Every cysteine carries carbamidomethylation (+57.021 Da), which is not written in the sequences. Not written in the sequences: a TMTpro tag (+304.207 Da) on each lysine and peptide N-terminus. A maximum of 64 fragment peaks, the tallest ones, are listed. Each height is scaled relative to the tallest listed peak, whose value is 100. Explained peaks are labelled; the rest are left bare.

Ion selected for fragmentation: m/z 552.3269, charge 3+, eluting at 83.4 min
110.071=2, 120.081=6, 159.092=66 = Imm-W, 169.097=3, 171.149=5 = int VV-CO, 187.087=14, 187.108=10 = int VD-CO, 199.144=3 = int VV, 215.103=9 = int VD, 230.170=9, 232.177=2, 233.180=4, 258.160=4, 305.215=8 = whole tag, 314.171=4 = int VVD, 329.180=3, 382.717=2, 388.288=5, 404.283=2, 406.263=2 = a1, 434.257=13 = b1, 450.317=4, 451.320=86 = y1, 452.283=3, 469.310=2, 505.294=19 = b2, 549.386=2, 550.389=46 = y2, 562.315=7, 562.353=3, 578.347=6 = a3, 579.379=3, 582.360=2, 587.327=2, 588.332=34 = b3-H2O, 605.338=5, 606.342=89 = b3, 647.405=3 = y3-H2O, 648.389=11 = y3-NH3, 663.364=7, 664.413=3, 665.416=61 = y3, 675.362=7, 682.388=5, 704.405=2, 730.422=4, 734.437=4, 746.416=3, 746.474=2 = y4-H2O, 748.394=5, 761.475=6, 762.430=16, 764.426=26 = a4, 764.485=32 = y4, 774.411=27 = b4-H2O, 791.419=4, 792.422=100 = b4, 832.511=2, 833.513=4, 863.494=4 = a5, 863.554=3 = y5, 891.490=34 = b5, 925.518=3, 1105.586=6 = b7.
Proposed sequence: EATWVVDVK
How sure: very high
Competing matches: nothing close
Formula: C64[13C]14H125N13[15N]4O21
Explained intensity: 81%
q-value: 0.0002
Neutral mass: 1653.959 Da

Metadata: Derived from Rattus norvegicus. Sample details: material: hippocampus; time: young adult (8 weeks old at start); tmt mix: ethanol gavage and water gavage rats; fraction: 3. Peptides were generated by digestion with trypsin. Tandem mass spectra were obtained on Q Exactive HF.